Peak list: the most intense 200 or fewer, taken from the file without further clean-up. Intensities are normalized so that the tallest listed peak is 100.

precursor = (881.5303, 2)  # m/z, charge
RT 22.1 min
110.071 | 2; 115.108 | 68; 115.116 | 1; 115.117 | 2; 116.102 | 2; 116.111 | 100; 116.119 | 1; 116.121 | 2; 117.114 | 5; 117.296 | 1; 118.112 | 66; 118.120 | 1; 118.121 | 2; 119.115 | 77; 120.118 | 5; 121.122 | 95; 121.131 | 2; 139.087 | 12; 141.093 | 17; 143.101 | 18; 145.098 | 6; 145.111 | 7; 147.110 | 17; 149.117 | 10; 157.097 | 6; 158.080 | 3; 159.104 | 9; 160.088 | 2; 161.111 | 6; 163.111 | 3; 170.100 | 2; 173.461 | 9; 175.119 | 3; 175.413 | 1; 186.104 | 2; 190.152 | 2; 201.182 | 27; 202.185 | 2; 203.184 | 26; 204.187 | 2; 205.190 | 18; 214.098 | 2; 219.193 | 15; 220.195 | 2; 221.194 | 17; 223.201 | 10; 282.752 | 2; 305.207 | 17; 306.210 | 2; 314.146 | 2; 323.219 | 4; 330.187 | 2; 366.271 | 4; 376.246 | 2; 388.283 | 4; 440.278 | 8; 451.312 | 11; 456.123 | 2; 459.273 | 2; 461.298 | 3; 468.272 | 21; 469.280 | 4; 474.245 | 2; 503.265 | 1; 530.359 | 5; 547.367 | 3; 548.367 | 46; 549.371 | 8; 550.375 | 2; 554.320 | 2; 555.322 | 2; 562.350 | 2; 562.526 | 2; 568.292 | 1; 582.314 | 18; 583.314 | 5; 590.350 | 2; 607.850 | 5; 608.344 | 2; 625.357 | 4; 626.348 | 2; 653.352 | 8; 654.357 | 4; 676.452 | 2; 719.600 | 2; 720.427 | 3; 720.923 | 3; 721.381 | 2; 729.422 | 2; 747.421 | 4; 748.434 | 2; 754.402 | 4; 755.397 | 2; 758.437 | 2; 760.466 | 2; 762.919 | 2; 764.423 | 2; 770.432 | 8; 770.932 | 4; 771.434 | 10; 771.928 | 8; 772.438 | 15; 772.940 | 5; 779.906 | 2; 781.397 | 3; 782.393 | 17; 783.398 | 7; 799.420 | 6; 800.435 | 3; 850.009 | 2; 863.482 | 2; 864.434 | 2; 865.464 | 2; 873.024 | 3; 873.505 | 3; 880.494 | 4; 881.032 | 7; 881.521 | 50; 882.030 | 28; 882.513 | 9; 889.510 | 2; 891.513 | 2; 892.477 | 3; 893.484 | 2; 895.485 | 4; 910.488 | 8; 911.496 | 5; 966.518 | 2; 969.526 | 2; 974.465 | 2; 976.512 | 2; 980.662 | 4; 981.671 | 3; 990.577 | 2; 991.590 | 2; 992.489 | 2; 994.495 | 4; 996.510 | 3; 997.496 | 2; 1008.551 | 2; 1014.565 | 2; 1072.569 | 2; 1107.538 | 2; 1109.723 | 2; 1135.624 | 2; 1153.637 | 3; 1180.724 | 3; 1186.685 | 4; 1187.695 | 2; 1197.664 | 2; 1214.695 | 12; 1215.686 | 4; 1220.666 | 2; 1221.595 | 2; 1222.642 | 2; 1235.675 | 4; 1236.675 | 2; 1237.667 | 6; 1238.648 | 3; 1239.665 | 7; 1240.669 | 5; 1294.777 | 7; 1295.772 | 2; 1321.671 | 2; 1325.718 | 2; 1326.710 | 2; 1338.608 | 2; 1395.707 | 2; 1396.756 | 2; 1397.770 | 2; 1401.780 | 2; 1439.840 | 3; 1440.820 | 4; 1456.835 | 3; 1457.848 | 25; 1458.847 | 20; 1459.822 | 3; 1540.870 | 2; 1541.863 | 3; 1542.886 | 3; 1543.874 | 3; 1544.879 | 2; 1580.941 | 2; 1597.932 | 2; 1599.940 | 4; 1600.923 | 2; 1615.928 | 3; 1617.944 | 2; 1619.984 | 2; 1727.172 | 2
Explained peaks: 451.31 y1, 548.37 y2, 980.66 y3, 1294.78 y6, 468.27 b1, 582.31 b2, 653.35 b3, 782.39 b4, 1214.70 b5, 607.85 b5(2+), 530.36 y2-H2O, 1197.66 b5-NH3, 440.28 a1, 554.32 a2, 625.36 a3, 754.40 a4, 873.02 parent-NH3(2+), 747.42 int NAEK(itraq8), 115.11 reporter, 115.12 reporter, 115.12 reporter, 116.10 reporter, 116.11 reporter, 116.12 reporter, 116.12 reporter, 117.11 reporter, 118.11 reporter, 118.12 reporter, 118.12 reporter, 119.12 reporter, 120.12 reporter, 121.12 reporter, 469.28 b1 13C, 549.37 y2 13C, 550.38 y2 13C2, 555.32 a2 13C, 583.31 b2 13C, 654.36 b3 13C, 783.40 b4 13C, 981.67 y3 13C, 1295.77 y6 13C
Best candidate: (itraq8)-YNAEK(itraq8)PK(itraq8) - almost certain, 99%
Molecular formula: C59[13C]21H132N19[15N]3O21
Calculated mass: 1761.0553 Da
Error: -5.2 ppm
Share of listed intensity explained: 47%
Backbone bonds with an ion: 6 of 6
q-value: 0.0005

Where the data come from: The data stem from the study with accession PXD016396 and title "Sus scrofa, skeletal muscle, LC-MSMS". Species of origin: Sus scrofa domesticus. Protein cleavage by trypsin. The measurements used Orbitrap Fusion as the mass spectrometer and HCD for fragmentation.